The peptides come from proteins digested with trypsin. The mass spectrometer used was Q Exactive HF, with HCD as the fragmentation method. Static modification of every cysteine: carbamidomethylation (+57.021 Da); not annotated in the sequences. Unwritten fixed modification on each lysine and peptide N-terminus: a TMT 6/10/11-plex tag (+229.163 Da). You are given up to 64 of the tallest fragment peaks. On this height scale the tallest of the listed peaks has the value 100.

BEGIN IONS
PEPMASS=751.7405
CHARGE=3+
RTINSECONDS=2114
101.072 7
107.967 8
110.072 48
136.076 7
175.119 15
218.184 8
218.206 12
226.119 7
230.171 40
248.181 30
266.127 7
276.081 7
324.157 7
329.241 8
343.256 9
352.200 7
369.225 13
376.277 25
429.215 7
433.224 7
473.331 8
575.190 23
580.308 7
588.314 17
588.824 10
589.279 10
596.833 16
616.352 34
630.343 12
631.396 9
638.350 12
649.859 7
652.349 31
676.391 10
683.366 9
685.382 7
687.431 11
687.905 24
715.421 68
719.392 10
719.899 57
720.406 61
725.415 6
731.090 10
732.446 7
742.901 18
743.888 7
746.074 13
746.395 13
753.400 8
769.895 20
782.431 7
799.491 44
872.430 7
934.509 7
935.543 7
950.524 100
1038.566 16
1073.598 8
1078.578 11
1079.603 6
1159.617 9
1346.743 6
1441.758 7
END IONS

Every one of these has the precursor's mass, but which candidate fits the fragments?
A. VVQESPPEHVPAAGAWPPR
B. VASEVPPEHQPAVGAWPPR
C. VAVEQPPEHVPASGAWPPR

Option B.

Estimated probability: 99%
Fragment matches:
| m/z | ion |
|---|---|
| 175.119 | y1 |
| 369.225 | y3 |
| 683.366 | y6 |
| 782.431 | y7 |
| 950.524 | y9 |
| 1078.578 | y10 |
| 1441.758 | y13 |
| 769.895 | y14^2 |
| 329.241 | b1 |
| 616.352 | b4 |
| 715.421 | b5 |
| 1038.566 | b8 |
| 588.314 | b9^2 |
| 652.349 | b10^2 |
| 352.200 | y3-17 |
| 746.074 | precursor-17^3 |
| 324.157 | int PPE |
| 101.072 | immonium Q |
| 110.072 | immonium H |
| 230.171 | cleaved tag |